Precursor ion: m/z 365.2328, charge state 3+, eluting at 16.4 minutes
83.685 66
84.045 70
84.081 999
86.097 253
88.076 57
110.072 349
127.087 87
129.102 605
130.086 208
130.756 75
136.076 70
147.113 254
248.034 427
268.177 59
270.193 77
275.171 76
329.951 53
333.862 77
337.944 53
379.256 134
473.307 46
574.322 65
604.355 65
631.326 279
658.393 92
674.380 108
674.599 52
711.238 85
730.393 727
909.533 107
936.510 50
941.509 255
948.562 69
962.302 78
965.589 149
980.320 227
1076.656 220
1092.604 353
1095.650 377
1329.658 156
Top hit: KLNHKNIVK, 85%; else none of these, 15%
Elemental formula: C49H88N16O12
Calculated mass: 1092.6768 Da
Precursor error: -0.2 ppm
Intensity explained: 39%
Bonds covered: 3 of 8
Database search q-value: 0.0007
Observed mass: 1092.677 Da
Fragment assignments: y1 at 147.11, y4 at 473.31, y8 at 965.59, y1-H2O at 129.10, y1-NH3 at 130.09, y8-NH3 at 948.56, b5-NH3 at 604.36, imm(K-NH3) at 84.08, imm(L/I) at 86.10, imm(H) at 110.07

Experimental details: The sample was taken from Homo sapiens. The sample: material: lung tumor tissue; clinical group: non-small cell lung carcinoma; extract: MHC class I immunoprecipitation (W6/32), eluted peptides. The samples were not digested with a protease. Instrument of acquisition: orbitrap.